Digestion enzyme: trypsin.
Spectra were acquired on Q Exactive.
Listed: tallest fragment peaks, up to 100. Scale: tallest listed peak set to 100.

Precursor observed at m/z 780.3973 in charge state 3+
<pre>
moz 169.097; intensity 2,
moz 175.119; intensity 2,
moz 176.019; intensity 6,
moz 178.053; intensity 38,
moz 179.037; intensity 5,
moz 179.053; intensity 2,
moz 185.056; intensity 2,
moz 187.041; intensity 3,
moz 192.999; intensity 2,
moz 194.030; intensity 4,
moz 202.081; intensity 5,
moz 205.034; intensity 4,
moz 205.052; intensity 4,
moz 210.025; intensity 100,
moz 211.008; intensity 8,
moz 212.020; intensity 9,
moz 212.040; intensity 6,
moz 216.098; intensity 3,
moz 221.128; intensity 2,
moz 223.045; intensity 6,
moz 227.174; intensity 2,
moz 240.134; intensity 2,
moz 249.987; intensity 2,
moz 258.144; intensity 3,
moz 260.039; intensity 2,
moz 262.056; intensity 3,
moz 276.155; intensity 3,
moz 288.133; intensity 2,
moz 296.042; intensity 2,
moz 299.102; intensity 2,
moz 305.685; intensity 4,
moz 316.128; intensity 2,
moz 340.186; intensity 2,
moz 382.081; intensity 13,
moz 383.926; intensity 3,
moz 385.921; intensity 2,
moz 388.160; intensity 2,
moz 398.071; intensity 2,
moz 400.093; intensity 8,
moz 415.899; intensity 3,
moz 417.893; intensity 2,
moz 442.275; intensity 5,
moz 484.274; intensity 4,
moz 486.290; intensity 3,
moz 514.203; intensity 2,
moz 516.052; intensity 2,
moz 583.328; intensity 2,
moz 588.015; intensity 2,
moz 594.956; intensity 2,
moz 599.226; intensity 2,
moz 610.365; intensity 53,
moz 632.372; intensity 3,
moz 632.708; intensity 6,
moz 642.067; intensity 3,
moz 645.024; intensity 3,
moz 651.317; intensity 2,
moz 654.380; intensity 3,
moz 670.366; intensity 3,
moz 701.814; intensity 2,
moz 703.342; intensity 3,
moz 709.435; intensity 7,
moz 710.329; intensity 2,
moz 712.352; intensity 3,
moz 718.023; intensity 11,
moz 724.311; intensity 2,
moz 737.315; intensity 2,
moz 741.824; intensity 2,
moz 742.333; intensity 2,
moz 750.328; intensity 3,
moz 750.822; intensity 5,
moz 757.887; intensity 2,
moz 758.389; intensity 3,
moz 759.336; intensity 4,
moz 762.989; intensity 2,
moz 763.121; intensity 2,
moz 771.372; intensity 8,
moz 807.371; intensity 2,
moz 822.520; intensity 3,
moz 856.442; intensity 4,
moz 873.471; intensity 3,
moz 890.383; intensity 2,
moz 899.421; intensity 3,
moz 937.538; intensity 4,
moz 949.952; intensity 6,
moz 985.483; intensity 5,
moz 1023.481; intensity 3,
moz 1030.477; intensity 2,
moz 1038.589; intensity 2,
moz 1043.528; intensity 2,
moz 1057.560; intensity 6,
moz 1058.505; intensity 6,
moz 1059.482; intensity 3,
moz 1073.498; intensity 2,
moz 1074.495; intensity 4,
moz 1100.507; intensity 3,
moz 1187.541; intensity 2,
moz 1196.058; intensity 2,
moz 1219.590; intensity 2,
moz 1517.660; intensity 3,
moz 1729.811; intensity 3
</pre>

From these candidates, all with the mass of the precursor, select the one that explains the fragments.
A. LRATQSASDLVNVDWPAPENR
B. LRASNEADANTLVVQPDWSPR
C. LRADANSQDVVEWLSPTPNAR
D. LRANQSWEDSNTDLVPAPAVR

Pick D, LRANQSWEDSNTDLVPAPAVR. Ion matches (b and y): 3 for A, 1 for B, 2 for C and 18 for D.

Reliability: firm
Peak assignments: 610.37 is y6 | 709.44 is y7 | 442.28 is y4 | 750.82 is b13-17^2+ | 985.48 is b8 | 305.69 is y6^2+ | 937.54 is y9 | 759.34 is b13^2+ | 856.44 is b7 | 1100.51 is b9 | 822.52 is y8 | 750.33 is b13-18^2+ | 1517.66 is b13 | 670.37 is b6 | 1729.81 is b15 | 175.12 is y1 | 1038.59 is y10 | 583.33 is b5 | 807.37 is b14-17^2+ | 701.81 is b12^2+ | 240.13 is int. APA | 1187.54 is b10